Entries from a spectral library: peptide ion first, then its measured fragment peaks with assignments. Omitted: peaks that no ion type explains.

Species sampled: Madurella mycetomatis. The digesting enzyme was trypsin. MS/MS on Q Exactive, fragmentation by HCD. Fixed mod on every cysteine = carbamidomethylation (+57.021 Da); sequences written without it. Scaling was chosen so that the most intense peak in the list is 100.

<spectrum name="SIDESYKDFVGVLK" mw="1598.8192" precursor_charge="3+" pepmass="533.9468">
<mass_to_charge>173.1284 147.1126 260.1958 245.0764 217.0813 777.4453 201.1230 419.1927 314.0967 416.2882 332.1088 223.1073 905.5393 292.1664 662.4221 515.3530 263.1019 242.1856 700.3504 759.4359 199.0710 304.1654 189.0869 251.1018</mass_to_charge>
<I>100 18 16 15 15 14 12 11 10 10 9 8 7 5 5 5 4 4 3 3 3 2 2 2</I>
<label>"a2" "y1" "y2" "DE internal" "ES internal" "y7" "b2" "DFVG internal" "DES-H2O internal" "y4" "DES internal" "SY-CO internal" "y8" "YK internal" "y6" "y5" "DF internal" "y2-H2O" "y12 2+" "y7-H2O" "ES-H2O internal" "FVG internal" "ES-CO internal" "SY internal"</label>
</spectrum>
Chance of being right: 99%

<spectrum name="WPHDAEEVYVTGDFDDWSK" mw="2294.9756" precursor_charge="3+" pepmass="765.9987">
<mass_to_charge>865.3424 964.4138 159.0916 420.2236 969.3927 1127.4717 1070.4443 234.1445 535.2514 679.2683 797.3452 201.1228 173.1284 147.1125 253.0933 650.2781 837.3571 912.3780 847.3334 263.1036 550.2278 421.1968 350.1463 564.2089 235.1208 258.1462 324.1275</mass_to_charge>
<I>100 96 78 71 67 66 65 64 60 53 50 48 44 35 33 28 28 27 27 25 22 22 21 20 19 18 16</I>
<label>"b7" "b8" "imm. W" "y3" "y8" "b9" "y9" "y2" "y4" "PHDAEE internal" "y6" "VT internal" "VT-CO internal" "y1" "HD internal" "y5" "a7" "y7" "b7-H2O" "DF internal" "PHDAE internal" "b3" "PHD internal" "FDDW internal" "PH internal" "VTG internal" "HDA internal"</label>
</spectrum>
Chance of being right: 99%

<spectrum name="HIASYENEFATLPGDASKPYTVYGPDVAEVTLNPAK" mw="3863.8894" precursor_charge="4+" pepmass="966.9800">
<mass_to_charge>944.4081 315.2026 1245.5632 270.1082 556.2728 701.3247 815.3687 942.5247 643.3781 1091.4783 429.2450 341.1455 871.4870 472.7085 251.1500 742.4457 223.1553 213.0869 1310.6970 428.1782 1162.5166 1934.0010 1376.6547 1263.5641 1473.7627 1253.6786 412.2188 542.3305 1358.6412 1245.1365 572.2799 554.2706 312.1551 244.0927 344.1602 322.1874 546.2429 304.1770 1041.5897 362.1704 147.1128 155.0814 916.4191 927.3956 461.2393 218.1501 926.3979 261.1227 433.1718</mass_to_charge>
<I>100 57 49 45 43 35 31 30 26 24 24 23 22 22 22 21 20 19 19 19 19 16 16 15 14 14 13 12 12 11 11 11 11 10 10 10 10 9 9 9 9 9 8 8 7 7 7 7 6</I>
<label>"b8" "y3" "b11-H2O" "PGD internal" "PGDASK internal" "b6" "b7" "y9" "y6" "b9" "y4" "PGDA internal" "y8" "b8 2+" "b2" "y7" "a2" "PD internal" "y13" "PGDAS internal" "b10" "y18" "b12" "b11" "y14" "y12" "y4-NH3" "y5" "b12-H2O" "y24 2+" "b5" "b5-H2O" "PDV internal" "EN internal" "PYT-H2O internal" "b3" "b9 2+" "b3-H2O" "y10" "PYT internal" "y1" "PG internal" "a8" "b8-H2O isotope" "PYTV internal" "y2" "b8-H2O" "PY internal" "YGPD internal"</label>
</spectrum>
Chance of being right: 99%

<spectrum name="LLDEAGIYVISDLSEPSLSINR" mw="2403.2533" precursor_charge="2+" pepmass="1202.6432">
<mass_to_charge>786.4476 1692.8861 1317.6661 1430.7593 1115.5929 1529.8132 1002.5220 245.0768 599.3016 373.1351 316.1151 915.4841 371.1887 1230.6255 289.1604 769.4170 342.2021 199.1803 175.1183 602.3521 263.1383 227.1732 272.1323</mass_to_charge>
<I>100 67 64 64 61 38 26 26 20 18 17 14 14 13 13 13 12 10 10 10 10 7 7</I>
<label>"y7" "y15" "y12" "y13" "y10" "y14" "y9" "DE internal" "b6" "DEAG internal" "DEA internal" "y8" "EAGI internal" "y11" "y2" "y7-NH3" "b3" "a2" "y1" "y5" "YV internal" "b2" "y2-NH3"</label>
</spectrum>
Chance of being right: 90%